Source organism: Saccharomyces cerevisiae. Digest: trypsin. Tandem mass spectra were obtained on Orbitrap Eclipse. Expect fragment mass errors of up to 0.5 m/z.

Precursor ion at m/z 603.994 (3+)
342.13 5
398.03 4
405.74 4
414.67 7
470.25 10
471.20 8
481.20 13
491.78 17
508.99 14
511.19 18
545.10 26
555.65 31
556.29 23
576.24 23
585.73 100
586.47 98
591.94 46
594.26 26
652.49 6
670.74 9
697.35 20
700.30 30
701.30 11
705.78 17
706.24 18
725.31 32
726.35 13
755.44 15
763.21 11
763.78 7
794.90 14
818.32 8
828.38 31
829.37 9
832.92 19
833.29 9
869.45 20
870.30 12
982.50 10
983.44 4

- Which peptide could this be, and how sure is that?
  1) KIIDLDGNIQDDPVVR: 0.99

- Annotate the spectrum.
  414.67: y7++ | 470.25: y4 or b4 | 491.78: b9++ | 555.65: b10++ | 670.74: y12++ or b12++ | 700.30: y6 | 701.30: y6 isotope | 755.44: b7 | 818.32: b15++ | 828.38: y7 | 829.37: y7 isotope | 869.45: b8 | 870.30: b8 isotope | 982.50: b9 | 983.44: b9 isotope

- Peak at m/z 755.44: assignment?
  m/z: 755.44 | Ion: b7 | Description: the first 7 residues (KIIDLDG), charge 1+

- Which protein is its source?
  General transcription and DNA repair factor IIH subunit TFB1 (TFB1, P32776), residues 335 to 350.